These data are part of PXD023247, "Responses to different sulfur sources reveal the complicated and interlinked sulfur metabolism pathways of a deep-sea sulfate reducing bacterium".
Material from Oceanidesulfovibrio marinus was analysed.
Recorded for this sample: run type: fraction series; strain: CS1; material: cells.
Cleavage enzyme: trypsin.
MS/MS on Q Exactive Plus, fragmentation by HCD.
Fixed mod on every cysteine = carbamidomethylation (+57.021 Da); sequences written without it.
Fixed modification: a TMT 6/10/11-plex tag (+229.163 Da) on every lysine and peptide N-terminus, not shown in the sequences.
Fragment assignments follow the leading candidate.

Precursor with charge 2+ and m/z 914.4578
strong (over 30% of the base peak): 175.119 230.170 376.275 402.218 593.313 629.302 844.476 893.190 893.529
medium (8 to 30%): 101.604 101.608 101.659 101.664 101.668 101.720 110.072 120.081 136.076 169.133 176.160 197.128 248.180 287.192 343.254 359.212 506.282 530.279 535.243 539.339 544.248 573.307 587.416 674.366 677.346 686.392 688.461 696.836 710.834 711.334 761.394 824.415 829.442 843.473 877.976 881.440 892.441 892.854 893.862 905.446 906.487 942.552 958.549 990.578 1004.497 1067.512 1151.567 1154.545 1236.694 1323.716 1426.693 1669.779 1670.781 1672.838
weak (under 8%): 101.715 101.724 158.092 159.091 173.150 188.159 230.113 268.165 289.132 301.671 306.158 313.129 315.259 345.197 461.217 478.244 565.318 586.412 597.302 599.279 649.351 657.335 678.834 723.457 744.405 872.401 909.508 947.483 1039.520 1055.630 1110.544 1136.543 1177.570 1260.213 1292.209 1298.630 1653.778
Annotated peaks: [(120.081, "Imm-F"), (158.092, "y1-NH3"), (159.091, "Imm-W"), (175.119, "y1"), (230.170, "intact tag"), (268.165, "int(PVA)"), (287.192, "b1"), (289.132, "y2-NH3"), (306.158, "y2"), (402.218, "b2"), (461.217, "y4-NH3"), (478.244, "y4"), (530.279, "b3"), (649.351, "a4"), (657.335, "y6-NH3"), (674.366, "y6"), (677.346, "b4"), (761.394, "y7"), (824.415, "b5"), (881.440, "b6"), (905.446, "precursor-H2O 2+"), (947.483, "y8"), (1004.497, "y9"), (1039.520, "a7"), (1067.512, "b7"), (1136.543, "b8-H2O"), (1151.567, "y10"), (1154.545, "b8"), (1298.630, "y11"), (1426.693, "y12"), (1653.778, "b13")]
Potential peptides: {"GDQFFGWSPVATMR": 0.99}
Modified residues: only the fixed ones | Elemental formula: C81[13C]4H123N20[15N]O22S | Monoisotopic mass: 1826.8977 Da | Intensity explained: 34% | Bond coverage: 11 of 13 | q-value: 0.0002 | Neutral mass: 1826.901 Da | Order taken from the database: P9-V10, A11-T12